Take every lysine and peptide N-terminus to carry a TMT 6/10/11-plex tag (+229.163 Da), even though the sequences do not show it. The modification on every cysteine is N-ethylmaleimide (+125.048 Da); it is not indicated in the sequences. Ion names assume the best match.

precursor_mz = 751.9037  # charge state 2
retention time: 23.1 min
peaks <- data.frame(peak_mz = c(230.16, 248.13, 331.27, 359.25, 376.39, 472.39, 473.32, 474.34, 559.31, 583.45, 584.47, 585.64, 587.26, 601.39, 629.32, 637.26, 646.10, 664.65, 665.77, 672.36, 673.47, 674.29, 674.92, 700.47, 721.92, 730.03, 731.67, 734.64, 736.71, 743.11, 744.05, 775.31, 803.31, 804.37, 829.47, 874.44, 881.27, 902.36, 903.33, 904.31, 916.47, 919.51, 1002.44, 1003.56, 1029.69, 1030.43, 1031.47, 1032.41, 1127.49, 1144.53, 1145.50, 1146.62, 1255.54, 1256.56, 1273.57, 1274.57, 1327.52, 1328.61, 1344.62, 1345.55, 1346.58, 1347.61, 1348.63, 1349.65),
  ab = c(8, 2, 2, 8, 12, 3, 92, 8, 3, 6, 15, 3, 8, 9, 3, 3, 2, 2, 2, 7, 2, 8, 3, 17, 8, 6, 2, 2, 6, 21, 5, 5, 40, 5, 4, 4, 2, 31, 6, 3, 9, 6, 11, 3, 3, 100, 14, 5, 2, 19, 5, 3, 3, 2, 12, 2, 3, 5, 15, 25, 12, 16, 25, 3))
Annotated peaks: y1 = 376.39, y2 = 473.32, y3 = 601.39, y4 = 700.47, y5 = 829.47, y6 = 916.47, y7 = 1144.53, b1 = 359.25, b2 = 587.26, b3 = 674.29, b4 = 803.31, b5 = 902.36, b6 = 1030.43, b7 = 1127.49, y3-H2O = 583.45, a1 = 331.27, a2 = 559.31, a4 = 775.31, a5 = 874.44, a6 = 1002.44, parent-H2O++ = 743.11, y2 M+1 = 474.34, b4 M+1 = 804.37, b5 M+1 = 903.33, b6 M+1 = 1031.47, y7 M+1 = 1145.50
Possible identities: {"ECSEVQPK": "secure, 99%"}
Molecular formula: C59[13C]8H109N13[15N]2O21S | Precursor error: +5.1 ppm | Share of listed intensity explained: 66% | Cleavages seen: 7 of 7 | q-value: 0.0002 | Protein: NADH dehydrogenase [ubiquinone] 1 alpha subcomplex subunit 2 (Ndufa2, Q9CQ75) | Position in protein: 57-64 | Protein's organism: Mus musculus | Observed mass: 1501.793 Da

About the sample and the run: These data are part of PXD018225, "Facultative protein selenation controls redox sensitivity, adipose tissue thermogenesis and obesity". Species sampled: Mus musculus. Protease for the digest: trypsin. The peptide ions were fragmented by CID; the mass spectrometer was LTQ Orbitrap Velos. Fragments were measured at unit resolution, so match them within 0.5 m/z.